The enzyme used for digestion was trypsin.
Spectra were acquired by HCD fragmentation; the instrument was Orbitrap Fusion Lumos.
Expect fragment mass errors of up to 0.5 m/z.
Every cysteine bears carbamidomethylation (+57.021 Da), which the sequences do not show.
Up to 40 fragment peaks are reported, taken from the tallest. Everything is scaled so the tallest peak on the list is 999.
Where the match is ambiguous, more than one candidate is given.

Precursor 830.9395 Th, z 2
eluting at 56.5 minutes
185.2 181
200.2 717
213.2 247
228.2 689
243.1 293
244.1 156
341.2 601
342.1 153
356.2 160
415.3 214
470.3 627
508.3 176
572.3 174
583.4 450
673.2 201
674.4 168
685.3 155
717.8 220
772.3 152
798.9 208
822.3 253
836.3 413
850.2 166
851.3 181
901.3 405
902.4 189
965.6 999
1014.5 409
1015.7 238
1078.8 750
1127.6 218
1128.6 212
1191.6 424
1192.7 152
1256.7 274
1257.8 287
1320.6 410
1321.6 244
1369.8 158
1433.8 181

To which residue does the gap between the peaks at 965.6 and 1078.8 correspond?
Peak-to-peak difference 113.2; matches leucine or isoleucine (L/I), residue mass 113.1.

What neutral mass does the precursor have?
From (m/z − 1.00728) × 2 we get 1659.864 Da.

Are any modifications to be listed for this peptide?
The answer is yes: oxidation on M11.

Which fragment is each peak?
a2 = 200.2 | b2 = 228.2 | b3 = 341.2 | b4 = 470.3 | y4 = 572.3 | b5 = 583.4 | y5 = 673.2 | y11^2 = 717.8 | precursor-H2O^2 = 822.3 | y6 = 836.3 | y7 = 965.6 | y8 = 1078.8 | y9 = 1191.6 | y9+i = 1192.7 | y10 = 1320.6 | y10+i = 1321.6 | y11 = 1433.8

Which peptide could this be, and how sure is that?
NLLELIEYTHM[Oxidation]LR [0.99]

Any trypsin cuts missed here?
Missed cleavages: none.

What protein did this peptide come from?
V-type proton ATPase 116 kDa subunit a 2 (ATP6V0A2, Q9Y487, Homo sapiens), residues 121 to 133.